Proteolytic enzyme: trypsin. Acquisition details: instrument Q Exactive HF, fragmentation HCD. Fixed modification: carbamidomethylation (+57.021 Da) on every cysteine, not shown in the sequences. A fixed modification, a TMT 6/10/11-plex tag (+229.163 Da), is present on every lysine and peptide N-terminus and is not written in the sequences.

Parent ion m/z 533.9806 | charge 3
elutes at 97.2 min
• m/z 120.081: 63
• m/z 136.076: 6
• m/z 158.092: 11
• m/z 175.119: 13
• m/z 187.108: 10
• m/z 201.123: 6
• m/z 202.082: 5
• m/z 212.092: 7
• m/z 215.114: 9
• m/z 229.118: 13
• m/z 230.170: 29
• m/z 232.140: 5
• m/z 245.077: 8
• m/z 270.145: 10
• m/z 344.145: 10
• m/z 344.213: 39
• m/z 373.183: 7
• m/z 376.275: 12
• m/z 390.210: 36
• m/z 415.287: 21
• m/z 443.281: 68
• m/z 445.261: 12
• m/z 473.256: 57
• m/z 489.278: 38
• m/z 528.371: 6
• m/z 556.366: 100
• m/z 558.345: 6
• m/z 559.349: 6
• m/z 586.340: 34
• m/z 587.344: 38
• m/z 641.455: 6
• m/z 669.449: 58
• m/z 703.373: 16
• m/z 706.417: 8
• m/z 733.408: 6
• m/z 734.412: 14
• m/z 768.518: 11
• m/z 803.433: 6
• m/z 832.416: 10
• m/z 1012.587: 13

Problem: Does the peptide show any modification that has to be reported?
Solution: The answer is no.

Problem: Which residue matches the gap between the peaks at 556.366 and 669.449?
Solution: The separation is 113.083, consistent with leucine or isoleucine (L/I) at residue mass 113.084.

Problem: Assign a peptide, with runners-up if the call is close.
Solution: NVLIVEDVVGTGR
Confidence in the match: very strong

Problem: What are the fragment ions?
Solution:
y1-NH3 158.09
y1 175.12
internal VE-CO 201.12
y2-NH3 215.11
internal VE 229.12
whole tag 230.17
y2 232.14
internal ED 245.08
internal VED 344.15
b1 344.21
y4-NH3 373.18
y4 390.21
a2 415.29
b2 443.28
y5 489.28
a3 528.37
b3 556.37
a4 641.46
b4 669.45
y7 703.37
b5 768.52
y8 832.42
b7 1012.59

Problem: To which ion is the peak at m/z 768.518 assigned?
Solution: For m/z 768.518, the assignment is b5: the first 5 residues (NVLIV), charge 1+.

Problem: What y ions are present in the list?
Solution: y1, y2, y4, y5, y7 and y8.

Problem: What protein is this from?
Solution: Phosphoribosyltransferase domain-containing protein 1 (PRTFDC1, Q9NRG1), residues 136 to 148.

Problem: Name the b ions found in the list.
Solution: b1, b2, b3, b4, b5 and b7.